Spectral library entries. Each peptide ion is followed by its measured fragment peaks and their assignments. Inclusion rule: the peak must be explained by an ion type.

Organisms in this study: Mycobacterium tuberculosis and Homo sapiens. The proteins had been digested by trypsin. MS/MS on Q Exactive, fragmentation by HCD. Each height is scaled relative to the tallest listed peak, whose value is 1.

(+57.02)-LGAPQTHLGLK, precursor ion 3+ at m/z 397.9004
1. 143.118 ... 1.00 = a1
2. 129.102 ... 0.91 = y1-H2O
3. 447.265 ... 0.39 = y8²⁺
4. 147.113 ... 0.34 = y1
5. 110.072 ... 0.34 = imm(H)
6. 228.134 ... 0.29 = b2
7. 130.086 ... 0.28 = y1-NH3
8. 668.409 ... 0.20 = y6
9. 101.071 ... 0.20 = imm(Q)
10. 226.118 ... 0.16 = int. GAP
11. 796.469 ... 0.12 = y7
12. 171.113 ... 0.12 = b1
13. 317.219 ... 0.11 = y3
14. 430.303 ... 0.10 = y4
15. 893.519 ... 0.09 = y8
16. 438.258 ... 0.06 = y8-H2O²⁺
17. 299.171 ... 0.06 = b3
18. 567.358 ... 0.06 = y5
19. 200.141 ... 0.05 = a2
20. 242.186 ... 0.05 = y2-H2O
21. 464.227 ... 0.05 = int. PQTH
22. 634.327 ... 0.04 = int. PQTHLG
23. 327.166 ... 0.04 = int. PQT
24. 260.195 ... 0.03 = y2
25. 577.311 ... 0.03 = int. PQTHL
26. 474.267 ... 0.03 = y9-NH3²⁺
27. 309.157 ... 0.02 = int. PQT-H2O
Est. probability: 85%